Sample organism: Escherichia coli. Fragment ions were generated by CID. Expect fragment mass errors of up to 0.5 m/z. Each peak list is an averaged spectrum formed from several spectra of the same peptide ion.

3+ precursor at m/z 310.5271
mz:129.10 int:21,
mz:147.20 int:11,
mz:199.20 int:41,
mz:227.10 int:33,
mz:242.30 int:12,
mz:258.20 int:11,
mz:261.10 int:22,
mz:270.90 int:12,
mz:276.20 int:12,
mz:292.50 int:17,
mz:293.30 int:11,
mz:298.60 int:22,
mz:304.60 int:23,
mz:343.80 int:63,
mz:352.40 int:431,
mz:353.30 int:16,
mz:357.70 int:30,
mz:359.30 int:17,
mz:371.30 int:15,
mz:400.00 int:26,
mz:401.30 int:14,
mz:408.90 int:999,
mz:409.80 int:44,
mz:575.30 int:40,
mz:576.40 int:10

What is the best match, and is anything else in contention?
ILKEGIEK - 99%

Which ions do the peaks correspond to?
- 408.90: y7++
- 352.40: y6++
- 199.20: a2+
- 575.30: y5+
- 227.10: b2+
- 304.60: prec-H2O+++
- 129.10: y1-H2O+
- 576.40: y5+ 13C

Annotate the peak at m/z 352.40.
m/z 352.40 represents y6++, namely the last 6 residues (KEGIEK), charge 2+.